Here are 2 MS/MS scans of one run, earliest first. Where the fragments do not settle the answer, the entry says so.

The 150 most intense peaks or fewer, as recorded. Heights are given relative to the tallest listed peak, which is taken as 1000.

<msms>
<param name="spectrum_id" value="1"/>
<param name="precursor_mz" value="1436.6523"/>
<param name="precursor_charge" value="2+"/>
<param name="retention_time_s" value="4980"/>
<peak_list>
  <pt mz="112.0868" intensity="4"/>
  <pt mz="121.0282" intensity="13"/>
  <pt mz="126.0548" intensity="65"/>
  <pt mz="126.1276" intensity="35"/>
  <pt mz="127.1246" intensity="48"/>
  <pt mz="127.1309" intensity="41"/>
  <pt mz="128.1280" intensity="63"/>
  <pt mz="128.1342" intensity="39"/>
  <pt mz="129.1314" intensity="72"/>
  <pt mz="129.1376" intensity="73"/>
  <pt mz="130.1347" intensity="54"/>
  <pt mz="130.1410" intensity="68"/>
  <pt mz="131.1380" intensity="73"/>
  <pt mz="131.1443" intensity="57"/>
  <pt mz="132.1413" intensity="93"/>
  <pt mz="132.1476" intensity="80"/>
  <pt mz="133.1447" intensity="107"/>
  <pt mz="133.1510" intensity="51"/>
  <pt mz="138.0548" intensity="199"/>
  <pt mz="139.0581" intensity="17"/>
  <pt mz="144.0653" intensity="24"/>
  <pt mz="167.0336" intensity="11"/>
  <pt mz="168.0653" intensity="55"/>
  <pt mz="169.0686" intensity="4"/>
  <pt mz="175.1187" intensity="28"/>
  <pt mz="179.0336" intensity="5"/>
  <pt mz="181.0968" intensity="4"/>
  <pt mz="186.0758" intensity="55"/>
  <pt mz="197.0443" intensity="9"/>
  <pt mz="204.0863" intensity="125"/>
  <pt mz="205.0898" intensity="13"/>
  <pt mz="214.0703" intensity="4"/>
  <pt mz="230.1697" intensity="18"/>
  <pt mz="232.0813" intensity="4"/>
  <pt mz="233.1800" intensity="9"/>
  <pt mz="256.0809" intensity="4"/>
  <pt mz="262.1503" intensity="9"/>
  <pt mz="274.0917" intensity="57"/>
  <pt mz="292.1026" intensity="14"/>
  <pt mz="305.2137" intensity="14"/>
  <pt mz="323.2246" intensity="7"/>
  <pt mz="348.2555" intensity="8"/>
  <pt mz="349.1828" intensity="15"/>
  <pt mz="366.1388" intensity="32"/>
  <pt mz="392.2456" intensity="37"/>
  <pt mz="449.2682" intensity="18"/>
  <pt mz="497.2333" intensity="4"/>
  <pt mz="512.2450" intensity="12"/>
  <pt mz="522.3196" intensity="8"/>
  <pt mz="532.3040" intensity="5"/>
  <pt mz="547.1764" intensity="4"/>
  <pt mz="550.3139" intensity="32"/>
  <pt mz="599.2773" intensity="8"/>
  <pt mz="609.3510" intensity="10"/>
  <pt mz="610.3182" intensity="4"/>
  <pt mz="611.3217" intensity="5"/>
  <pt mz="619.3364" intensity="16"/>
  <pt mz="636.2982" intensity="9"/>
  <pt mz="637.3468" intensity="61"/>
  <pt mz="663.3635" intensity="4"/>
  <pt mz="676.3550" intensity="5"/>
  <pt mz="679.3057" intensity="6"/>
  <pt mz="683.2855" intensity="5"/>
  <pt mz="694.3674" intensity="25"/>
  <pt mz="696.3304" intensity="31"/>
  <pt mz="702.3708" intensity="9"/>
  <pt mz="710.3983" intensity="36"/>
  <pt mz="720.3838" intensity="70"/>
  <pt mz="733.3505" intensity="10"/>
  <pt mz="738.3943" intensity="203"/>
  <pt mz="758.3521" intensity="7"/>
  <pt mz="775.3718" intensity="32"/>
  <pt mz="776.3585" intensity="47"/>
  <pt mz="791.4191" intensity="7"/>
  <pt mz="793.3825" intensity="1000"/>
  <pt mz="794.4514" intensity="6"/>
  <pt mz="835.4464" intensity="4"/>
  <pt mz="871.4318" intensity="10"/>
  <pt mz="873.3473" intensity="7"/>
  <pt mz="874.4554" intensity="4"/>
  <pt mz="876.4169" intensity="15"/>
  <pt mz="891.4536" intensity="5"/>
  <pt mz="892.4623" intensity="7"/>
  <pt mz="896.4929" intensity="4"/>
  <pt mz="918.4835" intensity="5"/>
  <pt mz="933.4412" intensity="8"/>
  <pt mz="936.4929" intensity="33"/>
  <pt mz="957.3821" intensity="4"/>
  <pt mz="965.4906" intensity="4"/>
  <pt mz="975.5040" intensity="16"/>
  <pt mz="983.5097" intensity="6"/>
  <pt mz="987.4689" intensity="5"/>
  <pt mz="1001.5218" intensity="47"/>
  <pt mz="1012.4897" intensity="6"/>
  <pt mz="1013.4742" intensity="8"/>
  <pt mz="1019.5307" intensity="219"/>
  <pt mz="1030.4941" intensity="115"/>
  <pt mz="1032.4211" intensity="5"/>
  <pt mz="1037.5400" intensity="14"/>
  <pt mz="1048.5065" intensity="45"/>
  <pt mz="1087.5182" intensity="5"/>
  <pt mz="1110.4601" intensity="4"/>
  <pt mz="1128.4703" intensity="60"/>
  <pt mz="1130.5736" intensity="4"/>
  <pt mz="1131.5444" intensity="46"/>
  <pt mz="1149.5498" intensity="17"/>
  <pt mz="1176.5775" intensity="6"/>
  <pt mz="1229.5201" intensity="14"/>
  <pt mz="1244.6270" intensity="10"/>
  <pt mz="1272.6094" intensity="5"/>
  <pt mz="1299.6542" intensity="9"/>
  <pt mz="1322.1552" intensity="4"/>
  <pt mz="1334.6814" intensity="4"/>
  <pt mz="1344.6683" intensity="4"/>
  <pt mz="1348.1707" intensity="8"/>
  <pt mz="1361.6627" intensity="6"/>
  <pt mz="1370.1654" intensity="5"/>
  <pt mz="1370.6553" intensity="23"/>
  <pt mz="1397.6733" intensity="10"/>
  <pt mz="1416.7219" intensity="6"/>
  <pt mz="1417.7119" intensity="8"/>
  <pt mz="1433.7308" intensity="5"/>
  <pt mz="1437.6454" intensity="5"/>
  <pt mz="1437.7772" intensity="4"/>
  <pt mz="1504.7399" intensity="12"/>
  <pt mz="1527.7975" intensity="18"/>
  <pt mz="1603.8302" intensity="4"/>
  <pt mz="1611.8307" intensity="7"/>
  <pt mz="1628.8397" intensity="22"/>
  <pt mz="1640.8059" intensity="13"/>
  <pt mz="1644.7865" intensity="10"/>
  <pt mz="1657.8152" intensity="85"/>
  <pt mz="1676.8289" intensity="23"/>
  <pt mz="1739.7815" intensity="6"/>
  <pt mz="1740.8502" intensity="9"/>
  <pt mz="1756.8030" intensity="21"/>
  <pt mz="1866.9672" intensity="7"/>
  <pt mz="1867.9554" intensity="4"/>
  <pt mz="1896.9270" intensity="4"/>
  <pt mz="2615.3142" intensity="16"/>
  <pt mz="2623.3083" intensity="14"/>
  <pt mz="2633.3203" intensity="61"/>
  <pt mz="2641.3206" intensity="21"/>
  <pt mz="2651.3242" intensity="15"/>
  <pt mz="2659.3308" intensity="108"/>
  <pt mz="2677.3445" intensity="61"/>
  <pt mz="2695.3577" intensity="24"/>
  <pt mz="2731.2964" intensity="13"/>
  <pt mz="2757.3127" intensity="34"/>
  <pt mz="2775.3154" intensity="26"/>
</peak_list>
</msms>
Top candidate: [TMTpro]-SGTSTPTT[Phospho]PGSTAITPGT[Phospho]PPSYSSR (65%); else [TMTpro]-SGTSTPTTPGS[Phospho]TAITPGT[Phospho]PPSYSSR (20%); else [TMTpro]-SGTSTPTTPGST[Phospho]AITPGT[Phospho]PPSYSSR (10%)
The peaks do not settle the modification site.
Measured neutral mass: 2871.290 Da
Matched peaks (first sequence):
immonium R-NH3: 112.0868
reporter ion: 126.1276
reporter ion: 127.1246
reporter ion: 127.1309
reporter ion: 128.1280
reporter ion: 128.1342
reporter ion: 129.1314
reporter ion: 129.1376
reporter ion: 130.1347
reporter ion: 130.1410
reporter ion: 131.1380
reporter ion: 131.1443
reporter ion: 132.1413
reporter ion: 132.1476
reporter ion: 133.1447
reporter ion: 133.1510
y1: 175.1187
y2: 262.1503
intact tag: 305.2137
y3: 349.1828
b1: 392.2456
b2: 449.2682
y4: 512.2450
a3: 522.3196
b3-H2O: 532.3040
b3: 550.3139
y5: 599.2773
a4: 609.3510
b4-H2O: 619.3364
b4: 637.3468
y6-NH3: 679.3057
y6: 696.3304
a5: 710.3983
b5-H2O: 720.3838
b5: 738.3943
y7-H2O: 775.3718
y7-NH3: 776.3585
y7: 793.3825
b6: 835.4464
y8-H3PO4: 876.4169
b7-H2O: 918.4835
y9-H3PO4: 933.4412
b7: 936.4929
b8-H3PO4: 1019.5307
y10-H3PO4: 1030.4941
y10-H2O: 1110.4601
y10: 1128.4703
y11-H3PO4: 1131.5444
y11: 1229.5201
y12-H3PO4: 1244.6270
y14-H3PO4: 1416.7219
y17-H3PO4: 1657.8152

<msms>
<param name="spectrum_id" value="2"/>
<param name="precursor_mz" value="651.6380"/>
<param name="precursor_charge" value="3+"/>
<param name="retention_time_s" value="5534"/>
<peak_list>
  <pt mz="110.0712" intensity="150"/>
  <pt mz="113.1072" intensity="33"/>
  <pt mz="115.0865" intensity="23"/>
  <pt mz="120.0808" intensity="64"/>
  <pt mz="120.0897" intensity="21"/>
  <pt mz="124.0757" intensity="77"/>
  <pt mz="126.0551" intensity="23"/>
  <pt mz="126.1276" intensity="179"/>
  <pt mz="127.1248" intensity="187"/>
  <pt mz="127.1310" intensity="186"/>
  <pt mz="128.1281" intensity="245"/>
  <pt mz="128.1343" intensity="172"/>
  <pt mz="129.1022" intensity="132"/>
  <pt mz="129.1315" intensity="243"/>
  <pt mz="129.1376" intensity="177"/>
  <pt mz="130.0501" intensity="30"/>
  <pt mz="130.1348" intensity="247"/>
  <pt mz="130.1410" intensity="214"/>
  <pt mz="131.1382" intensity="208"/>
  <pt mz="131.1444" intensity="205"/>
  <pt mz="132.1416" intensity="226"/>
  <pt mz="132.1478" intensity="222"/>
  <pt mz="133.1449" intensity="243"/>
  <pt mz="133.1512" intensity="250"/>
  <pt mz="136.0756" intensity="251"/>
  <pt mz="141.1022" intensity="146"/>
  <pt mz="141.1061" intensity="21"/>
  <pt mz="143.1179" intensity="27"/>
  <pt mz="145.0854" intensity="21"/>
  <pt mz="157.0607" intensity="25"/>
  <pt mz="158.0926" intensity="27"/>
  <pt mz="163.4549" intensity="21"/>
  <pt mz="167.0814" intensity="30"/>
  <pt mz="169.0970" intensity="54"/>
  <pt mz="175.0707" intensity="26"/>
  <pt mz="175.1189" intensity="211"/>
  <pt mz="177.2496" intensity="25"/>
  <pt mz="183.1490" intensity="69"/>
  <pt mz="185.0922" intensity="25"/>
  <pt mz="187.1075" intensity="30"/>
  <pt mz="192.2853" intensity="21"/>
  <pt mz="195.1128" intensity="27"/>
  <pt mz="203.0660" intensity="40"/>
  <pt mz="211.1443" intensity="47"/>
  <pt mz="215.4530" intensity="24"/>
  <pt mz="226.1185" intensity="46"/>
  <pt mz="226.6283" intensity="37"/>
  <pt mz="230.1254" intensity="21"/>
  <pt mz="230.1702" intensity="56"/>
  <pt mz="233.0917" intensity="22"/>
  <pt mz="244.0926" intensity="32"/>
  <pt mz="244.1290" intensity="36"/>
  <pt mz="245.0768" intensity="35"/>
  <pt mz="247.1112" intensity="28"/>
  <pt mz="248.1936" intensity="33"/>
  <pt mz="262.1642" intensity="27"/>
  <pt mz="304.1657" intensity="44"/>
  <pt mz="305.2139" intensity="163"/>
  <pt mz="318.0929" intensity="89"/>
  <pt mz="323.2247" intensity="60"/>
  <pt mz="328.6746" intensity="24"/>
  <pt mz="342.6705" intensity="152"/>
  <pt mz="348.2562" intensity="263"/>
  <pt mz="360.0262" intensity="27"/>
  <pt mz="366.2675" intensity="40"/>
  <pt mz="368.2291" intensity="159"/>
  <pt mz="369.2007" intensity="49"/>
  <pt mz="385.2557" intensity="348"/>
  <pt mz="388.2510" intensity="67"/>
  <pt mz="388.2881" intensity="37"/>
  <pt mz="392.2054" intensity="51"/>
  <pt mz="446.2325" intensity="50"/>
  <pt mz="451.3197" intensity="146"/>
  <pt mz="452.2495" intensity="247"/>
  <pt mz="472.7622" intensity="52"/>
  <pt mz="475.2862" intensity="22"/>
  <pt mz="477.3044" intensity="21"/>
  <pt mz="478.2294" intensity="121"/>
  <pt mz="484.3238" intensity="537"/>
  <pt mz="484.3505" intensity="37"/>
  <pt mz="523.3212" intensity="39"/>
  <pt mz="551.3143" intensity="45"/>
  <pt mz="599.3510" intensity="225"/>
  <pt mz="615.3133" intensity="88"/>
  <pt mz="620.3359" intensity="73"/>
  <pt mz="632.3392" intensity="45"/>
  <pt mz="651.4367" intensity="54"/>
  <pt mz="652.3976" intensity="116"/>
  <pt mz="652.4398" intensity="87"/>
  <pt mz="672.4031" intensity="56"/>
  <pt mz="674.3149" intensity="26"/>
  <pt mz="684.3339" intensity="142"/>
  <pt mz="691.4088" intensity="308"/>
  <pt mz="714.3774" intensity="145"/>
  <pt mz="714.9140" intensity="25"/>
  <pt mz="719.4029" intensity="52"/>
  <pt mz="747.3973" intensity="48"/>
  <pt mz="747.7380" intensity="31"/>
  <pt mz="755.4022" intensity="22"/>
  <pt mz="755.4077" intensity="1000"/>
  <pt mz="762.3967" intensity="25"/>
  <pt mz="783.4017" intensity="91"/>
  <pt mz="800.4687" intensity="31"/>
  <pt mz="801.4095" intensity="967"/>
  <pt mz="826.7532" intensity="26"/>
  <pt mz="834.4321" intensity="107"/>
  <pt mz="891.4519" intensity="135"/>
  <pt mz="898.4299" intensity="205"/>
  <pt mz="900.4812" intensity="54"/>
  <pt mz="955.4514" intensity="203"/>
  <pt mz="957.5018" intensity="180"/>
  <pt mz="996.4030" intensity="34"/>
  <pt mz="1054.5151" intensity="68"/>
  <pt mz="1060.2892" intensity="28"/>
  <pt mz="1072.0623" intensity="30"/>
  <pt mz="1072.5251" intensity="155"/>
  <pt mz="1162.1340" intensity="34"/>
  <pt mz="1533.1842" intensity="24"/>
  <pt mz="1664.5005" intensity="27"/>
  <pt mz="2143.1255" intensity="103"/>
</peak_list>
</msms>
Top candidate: [TMTpro]-M[Oxidation]YS[Phospho]VDGVSDDVPIR (99%)
Calculated mass: 1951.8923 Da
Bond coverage: 11 of 13
Measured neutral mass: 1951.892 Da
Matched peaks:
reporter ion: 126.1276
reporter ion: 127.1248
reporter ion: 127.1310
reporter ion: 128.1281
reporter ion: 128.1343
reporter ion: 129.1315
reporter ion: 129.1376
reporter ion: 130.1348
reporter ion: 130.1410
reporter ion: 131.1382
reporter ion: 131.1444
reporter ion: 132.1416
reporter ion: 132.1478
reporter ion: 133.1449
reporter ion: 133.1512
immonium Y: 136.0756
y1-NH3: 158.0926
VS-H2O internal: 169.0970
SD-CO internal: 175.0707
y1: 175.1189
PI-CO internal: 183.1490
VS internal: 187.1075
SD internal: 203.0660
PI internal: 211.1443
GVS-H2O internal: 226.1185
GVS internal: 244.1290
intact tag: 305.2139
SDD internal: 318.0929
y3-NH3: 368.2291
y3: 385.2557
y7-H2O(2+): 392.2054
b1: 452.2495
y4: 484.3238
b2-CH4SO: 551.3143
y5: 599.3510
b2: 615.3133
b3-H3PO4: 684.3339
y6: 714.3774
b4-H3PO4: 783.4017
y7: 801.4095
b5-H3PO4: 898.4299
y8: 900.4812
b6-H3PO4: 955.4514
y9: 957.5018
b5: 996.4030
b7-H3PO4: 1054.5151
y10: 1072.5251

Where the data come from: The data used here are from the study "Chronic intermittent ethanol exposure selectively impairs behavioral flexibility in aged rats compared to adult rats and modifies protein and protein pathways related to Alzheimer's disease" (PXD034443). In terms of species, the sample is from Rattus norvegicus. Recorded for this sample: material: hippocampus; time: aged (70 weeks old at start); extract: phosphopeptide enrichment; tmt mix: ethanol gavage and water gavage rats; fraction: 5. Proteins were cut into peptides with trypsin. Which instrument? Q Exactive HF.